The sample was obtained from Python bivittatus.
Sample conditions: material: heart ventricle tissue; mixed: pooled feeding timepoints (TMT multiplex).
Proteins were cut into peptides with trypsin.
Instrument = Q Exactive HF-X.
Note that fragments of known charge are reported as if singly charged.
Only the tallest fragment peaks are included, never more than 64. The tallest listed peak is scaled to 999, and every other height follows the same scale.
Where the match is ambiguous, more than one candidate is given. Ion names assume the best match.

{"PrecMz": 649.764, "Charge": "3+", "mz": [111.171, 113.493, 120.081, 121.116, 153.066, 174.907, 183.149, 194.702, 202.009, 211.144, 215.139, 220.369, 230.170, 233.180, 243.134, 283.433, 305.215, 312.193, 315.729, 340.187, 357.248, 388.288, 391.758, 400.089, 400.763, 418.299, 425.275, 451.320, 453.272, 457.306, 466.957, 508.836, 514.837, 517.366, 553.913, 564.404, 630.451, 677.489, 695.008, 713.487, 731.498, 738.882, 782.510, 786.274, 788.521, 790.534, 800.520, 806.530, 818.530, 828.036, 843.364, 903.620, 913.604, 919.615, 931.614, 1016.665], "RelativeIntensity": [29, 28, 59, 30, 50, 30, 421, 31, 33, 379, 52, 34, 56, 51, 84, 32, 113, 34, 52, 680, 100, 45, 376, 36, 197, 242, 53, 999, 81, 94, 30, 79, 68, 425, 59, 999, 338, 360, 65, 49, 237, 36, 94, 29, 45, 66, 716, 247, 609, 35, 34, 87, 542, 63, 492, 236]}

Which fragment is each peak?
m/z 451.320: y1 +K[TMTpro]
m/z 564.404: y2 +L
m/z 677.489: y3 +I
m/z 806.530: y4 +E
m/z 919.615: y5 +L
m/z 1016.665: y6 +P
m/z 508.836: y6(2+)
m/z 418.299: b1 +[TMTpro]-I
m/z 517.366: b2 +V
m/z 630.451: b3 +L
m/z 731.498: b4 +T
m/z 818.530: b5 +S
m/z 931.614: b6 +L
m/z 788.521: y4-H2O
m/z 713.487: b4-H2O
m/z 800.520: b5-H2O
m/z 913.604: b6-H2O
m/z 790.534: a5
m/z 903.620: a6
m/z 183.149: internal LP-CO
m/z 211.144: internal LP
m/z 215.139: internal LT
m/z 243.134: internal LE
m/z 340.187: internal PLE
m/z 453.272: internal LPLE
m/z 305.215: whole tag

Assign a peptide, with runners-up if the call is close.
[TMTpro]-IVLTSLPLEILK[TMTpro]
Assignment confidence: confident

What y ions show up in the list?
y1, y2, y3, y4, y5 and y6.